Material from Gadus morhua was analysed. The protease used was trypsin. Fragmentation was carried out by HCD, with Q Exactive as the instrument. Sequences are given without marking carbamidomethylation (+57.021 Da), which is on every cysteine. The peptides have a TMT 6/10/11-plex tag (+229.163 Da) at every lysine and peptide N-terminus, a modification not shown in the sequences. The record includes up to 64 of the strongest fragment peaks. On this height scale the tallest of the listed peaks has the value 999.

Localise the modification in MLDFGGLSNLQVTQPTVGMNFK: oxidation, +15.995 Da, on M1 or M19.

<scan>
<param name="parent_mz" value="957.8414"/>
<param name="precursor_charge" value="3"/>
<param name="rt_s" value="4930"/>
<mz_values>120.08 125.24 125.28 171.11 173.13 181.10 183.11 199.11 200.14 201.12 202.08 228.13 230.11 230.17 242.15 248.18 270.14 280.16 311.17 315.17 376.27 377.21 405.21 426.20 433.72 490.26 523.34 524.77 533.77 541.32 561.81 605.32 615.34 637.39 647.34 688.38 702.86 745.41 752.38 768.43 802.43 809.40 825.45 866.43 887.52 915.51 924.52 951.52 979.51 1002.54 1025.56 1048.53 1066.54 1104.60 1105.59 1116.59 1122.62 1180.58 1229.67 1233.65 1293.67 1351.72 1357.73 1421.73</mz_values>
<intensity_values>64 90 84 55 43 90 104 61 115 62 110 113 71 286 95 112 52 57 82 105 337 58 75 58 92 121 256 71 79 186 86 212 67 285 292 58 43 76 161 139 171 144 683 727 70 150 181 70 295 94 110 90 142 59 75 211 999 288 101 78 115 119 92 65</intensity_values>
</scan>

Modification site M1, peptide M(ox)LDFGGLSNLQVTQPTVGMNFK. Judged by y5 at 825.45, b6 at 866.43 and y8 at 1122.62, the fit is to M1 and not to M19.

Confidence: high
Ions assigned: 120.08: imm(F), 171.11: internal-GL, 173.13: internal-LS-28, 181.10: internal-PT-18, 183.11: internal-LS-18, 199.11: internal-PT, 200.14: internal-NL-28, 201.12: internal-LS, 202.08: internal-SN, 228.13: internal-NL, 230.11: internal-TQ, 230.17: intact tag, 242.15: internal-LQ, 315.17: internal-LSN, 376.27: y1, 377.21: b1, 523.34: y2, 541.32: b3-64, 561.81: y8^2, 605.32: b3, 637.39: y3, 688.38: b4-64, 745.41: b5-64, 752.38: b4, 768.43: y4, 802.43: b6-64, 809.40: b5, 825.45: y5, 866.43: b6, 915.51: b7-64, 924.52: y6, 951.52: a7, 979.51: b7, 1002.54: b8-64, 1025.56: y7, 1048.53: b8-18, 1066.54: b8, 1104.60: y8-18, 1105.59: y8-17, 1116.59: b9-64, 1122.62: y8, 1180.58: b9, 1229.67: b10-64, 1233.65: y9-17, 1293.67: b10, 1351.72: y10, 1357.73: b11-64, 1421.73: b11